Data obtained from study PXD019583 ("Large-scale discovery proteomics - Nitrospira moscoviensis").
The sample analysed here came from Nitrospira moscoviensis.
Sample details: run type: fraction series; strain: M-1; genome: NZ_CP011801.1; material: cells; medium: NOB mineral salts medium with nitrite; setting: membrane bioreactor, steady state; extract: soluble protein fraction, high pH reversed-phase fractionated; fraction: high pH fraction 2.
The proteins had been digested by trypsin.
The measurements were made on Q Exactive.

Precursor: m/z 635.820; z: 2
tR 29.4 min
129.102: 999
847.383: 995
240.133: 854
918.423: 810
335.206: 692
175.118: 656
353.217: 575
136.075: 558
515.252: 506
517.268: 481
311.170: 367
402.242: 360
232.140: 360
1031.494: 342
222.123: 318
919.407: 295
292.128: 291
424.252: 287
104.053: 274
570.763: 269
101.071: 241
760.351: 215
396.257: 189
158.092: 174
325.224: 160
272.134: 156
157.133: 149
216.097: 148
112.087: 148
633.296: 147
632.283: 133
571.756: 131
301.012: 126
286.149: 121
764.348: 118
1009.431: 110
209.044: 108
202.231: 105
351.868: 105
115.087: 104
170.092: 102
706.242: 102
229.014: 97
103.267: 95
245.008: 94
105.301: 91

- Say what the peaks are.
  847.383 y7, 240.133 b2, 918.423 y8, 335.206 b3-H2O, 175.118 y1, 353.217 b3, 517.268 y4, 311.170 b6-H2O++, 402.242 y3, 1031.494 y9, 222.123 b2-H2O, 424.252 b4, 101.071 imm Q, 760.351 y6, 396.257 a4, 158.092 y1-NH3, 325.224 a3, 272.134 y2-NH3, 216.097 int. SQ, 112.087 imm R-NH3

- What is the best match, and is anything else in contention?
  [Gln->pyro-Glu]-QKLASQDDLNR (confidence 99%)